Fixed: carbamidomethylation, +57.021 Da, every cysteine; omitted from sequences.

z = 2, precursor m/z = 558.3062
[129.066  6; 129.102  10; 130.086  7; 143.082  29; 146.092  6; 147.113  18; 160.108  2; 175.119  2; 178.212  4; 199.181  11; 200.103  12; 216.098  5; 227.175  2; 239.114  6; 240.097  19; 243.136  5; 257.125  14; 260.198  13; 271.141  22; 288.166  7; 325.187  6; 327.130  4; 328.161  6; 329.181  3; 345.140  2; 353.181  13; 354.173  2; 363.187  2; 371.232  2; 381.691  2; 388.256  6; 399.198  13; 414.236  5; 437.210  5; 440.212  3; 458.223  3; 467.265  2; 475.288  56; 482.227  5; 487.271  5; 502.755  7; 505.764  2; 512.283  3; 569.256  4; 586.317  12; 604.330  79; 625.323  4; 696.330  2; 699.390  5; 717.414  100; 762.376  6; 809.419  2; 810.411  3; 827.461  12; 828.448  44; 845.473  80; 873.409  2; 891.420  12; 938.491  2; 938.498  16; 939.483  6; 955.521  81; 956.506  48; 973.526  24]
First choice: AAQQLESQLK - firm, 99%
Modified residues: none | Formula: C47H82N14O17 | Calculated mass: 1114.5982 Da
Peak annotations:
[129.066  6 "unassigned"; 129.102  10 "y1-H2O+"; 130.086  7 "y1-NH3+"; 143.082  29 "b2+"; 146.092  6 "unassigned"; 147.113  18 "y1+"; 160.108  2 "unassigned"; 175.119  2 "unassigned"; 178.212  4 "unassigned"; 199.181  11 "unassigned"; 200.103  12 "int. AQ"; 216.098  5 "int. SQ"; 227.175  2 "unassigned"; 239.114  6 "unassigned"; 240.097  19 "unassigned"; 243.136  5 "int. LE"; 257.125  14 "int. QQ"; 260.198  13 "y2+"; 271.141  22 "b3+"; 288.166  7 "unassigned"; 325.187  6 "unassigned"; 327.130  4 "int. ESQ-H2O"; 328.161  6 "int. AQQ"; 329.181  3 "int. SQL"; 345.140  2 "int. ESQ"; 353.181  13 "unassigned"; 354.173  2 "unassigned"; 363.187  2 "unassigned"; 371.232  2 "y3-NH3+"; 381.691  2 "unassigned"; 388.256  6 "y3+"; 399.198  13 "b4+"; 414.236  5 "y7-H2O++"; 437.210  5 "unassigned"; 440.212  3 "unassigned"; 458.223  3 "int. QLES"; 467.265  2 "unassigned"; 475.288  56 "y4+"; 482.227  5 "unassigned"; 487.271  5 "y8++"; 502.755  7 "unassigned"; 505.764  2 "unassigned"; 512.283  3 "b5+"; 569.256  4 "unassigned"; 586.317  12 "y5-H2O+"; 604.330  79 "y5+"; 625.323  4 "unassigned"; 696.330  2 "unassigned"; 699.390  5 "unassigned"; 717.414  100 "y6+"; 762.376  6 "unassigned"; 809.419  2 "unassigned"; 810.411  3 "unassigned"; 827.461  12 "y7-H2O+"; 828.448  44 "y7-NH3+"; 845.473  80 "y7+"; 873.409  2 "unassigned"; 891.420  12 "unassigned"; 938.491  2 "unassigned"; 938.498  16 "unassigned"; 939.483  6 "unassigned"; 955.521  81 "y8-H2O+"; 956.506  48 "y8-NH3+"; 973.526  24 "y8+"]

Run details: Species in the dataset: Spodoptera frugiperda and Trichoplusia ni. Recorded for this sample: strain: High Five; material: cells; extract: tryptic peptides, high pH reversed-phase prefractionated; method: MaxQuant Andromeda peak list, HCD FTMS. Digestion protease: trypsin. Processing: isotope clusters collapsed and converted to charge 1; other peaks left as measured.